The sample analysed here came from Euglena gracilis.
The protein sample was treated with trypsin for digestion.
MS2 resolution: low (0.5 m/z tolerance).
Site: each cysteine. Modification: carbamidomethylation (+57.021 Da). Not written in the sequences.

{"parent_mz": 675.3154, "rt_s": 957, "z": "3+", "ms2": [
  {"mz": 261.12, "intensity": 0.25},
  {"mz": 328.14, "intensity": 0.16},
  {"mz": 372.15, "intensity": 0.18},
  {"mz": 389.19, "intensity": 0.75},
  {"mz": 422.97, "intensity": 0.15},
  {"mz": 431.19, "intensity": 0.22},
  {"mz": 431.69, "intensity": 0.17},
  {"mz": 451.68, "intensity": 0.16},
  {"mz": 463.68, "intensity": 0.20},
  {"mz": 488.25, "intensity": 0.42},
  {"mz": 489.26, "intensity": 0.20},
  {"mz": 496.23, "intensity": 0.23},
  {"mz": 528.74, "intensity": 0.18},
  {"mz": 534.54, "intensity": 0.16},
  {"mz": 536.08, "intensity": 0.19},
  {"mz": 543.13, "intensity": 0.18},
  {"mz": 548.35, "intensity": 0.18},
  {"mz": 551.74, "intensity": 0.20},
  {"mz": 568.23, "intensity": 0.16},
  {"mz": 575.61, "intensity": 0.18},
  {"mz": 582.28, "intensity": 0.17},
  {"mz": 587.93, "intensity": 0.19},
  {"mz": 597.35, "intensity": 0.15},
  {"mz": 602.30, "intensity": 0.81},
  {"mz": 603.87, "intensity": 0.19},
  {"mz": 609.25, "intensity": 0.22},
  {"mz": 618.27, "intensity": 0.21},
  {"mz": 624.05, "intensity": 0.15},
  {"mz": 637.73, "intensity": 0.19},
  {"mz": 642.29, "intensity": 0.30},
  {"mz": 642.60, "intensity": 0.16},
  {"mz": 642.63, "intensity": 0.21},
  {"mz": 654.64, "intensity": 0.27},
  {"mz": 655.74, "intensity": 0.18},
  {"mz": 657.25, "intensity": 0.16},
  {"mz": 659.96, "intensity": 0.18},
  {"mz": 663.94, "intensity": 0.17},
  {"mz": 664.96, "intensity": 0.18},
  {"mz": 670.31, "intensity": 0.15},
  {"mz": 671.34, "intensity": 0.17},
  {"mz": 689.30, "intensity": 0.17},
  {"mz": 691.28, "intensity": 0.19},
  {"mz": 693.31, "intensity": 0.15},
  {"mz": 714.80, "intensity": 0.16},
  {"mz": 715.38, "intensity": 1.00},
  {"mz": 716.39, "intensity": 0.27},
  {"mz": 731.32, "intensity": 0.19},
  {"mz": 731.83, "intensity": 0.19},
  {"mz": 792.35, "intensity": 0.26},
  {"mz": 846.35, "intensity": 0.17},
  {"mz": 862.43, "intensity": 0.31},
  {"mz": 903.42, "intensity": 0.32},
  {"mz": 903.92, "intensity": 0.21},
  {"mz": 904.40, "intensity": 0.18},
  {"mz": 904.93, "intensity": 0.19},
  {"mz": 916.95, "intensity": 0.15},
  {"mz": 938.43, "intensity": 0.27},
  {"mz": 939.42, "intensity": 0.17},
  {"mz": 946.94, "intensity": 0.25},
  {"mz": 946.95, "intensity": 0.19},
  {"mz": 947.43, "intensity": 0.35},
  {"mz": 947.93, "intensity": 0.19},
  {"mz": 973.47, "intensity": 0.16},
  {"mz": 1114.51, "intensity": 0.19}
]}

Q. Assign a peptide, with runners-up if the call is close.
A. MSTK[GG]EVDEQM[Oxidation]LNVQNK - 99%

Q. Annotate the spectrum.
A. y2 (261.12), y3 (389.19), y4 (488.25), y5 (602.30), y6 (715.38), y7 (862.43), y7^2+ (431.69), y8^2+ (496.23), y10^2+ (618.27), y12^2+ (731.83), y14^2+ (903.42), y15^2+ (947.43), b5 (691.28), y3-NH3 (372.15), y8-NH3 (973.47), y6 isotope (716.39)